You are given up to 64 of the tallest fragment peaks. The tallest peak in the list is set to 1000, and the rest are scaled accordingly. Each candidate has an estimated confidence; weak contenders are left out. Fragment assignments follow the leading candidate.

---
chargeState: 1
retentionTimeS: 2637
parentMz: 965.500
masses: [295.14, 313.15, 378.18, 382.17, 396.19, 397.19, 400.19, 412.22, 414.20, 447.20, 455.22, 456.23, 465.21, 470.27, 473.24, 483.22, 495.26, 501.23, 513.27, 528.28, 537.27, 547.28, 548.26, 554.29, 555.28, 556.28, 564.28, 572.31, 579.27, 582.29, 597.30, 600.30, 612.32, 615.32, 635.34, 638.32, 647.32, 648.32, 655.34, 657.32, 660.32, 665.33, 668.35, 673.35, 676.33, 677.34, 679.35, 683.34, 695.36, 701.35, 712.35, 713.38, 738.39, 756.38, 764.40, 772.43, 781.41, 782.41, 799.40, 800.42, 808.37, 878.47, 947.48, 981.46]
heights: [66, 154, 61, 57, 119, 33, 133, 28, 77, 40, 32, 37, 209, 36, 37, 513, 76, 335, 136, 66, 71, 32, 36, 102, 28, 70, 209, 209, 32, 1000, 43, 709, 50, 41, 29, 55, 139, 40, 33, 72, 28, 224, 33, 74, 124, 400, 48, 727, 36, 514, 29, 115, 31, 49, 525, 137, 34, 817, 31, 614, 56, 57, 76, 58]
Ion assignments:
m/z 781.41: y7
m/z 878.47: y8 +P
m/z 313.15: b3 +SPQ
m/z 400.19: b4 +S
m/z 501.23: b5 +T
m/z 600.30: b6 +V
m/z 701.35: b7 +T
m/z 800.42: b8 +V
m/z 635.34: y6-18
m/z 764.40: y7-17
m/z 382.17: b4-18
m/z 483.22: b5-18
m/z 582.29: b6-18
m/z 683.34: b7-18
m/z 782.41: b8-18
m/z 473.24: a5
m/z 572.31: a6
m/z 673.35: a7
m/z 772.43: a8
m/z 947.48: precursor-18
m/z 414.20: int(PQST)
m/z 513.27: int(PQSTV)
Putative peptide: SPQSTVTVF
Certainty: high
Other possibilities: none in contention
PTMs: none; Theoretical neutral mass: 964.4866 Da; Backbone bonds with an ion: 8 of 8; Protein: Hypoxia-inducible factor 1-alpha (HIF1A, Q16665); Taxon: Homo sapiens; Order not fixed by the main ion series: none

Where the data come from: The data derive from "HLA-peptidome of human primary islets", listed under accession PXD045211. Source species: Homo sapiens. Conditions of this sample: material: pancreatic islets; clinical group: non-diabetic donor; treatment: none (untreated); extract: HLA class I-bound peptides (W6/32 immunoprecipitation). No digest: the peptides were measured without adding a protease. Instrument: timsTOF SCP.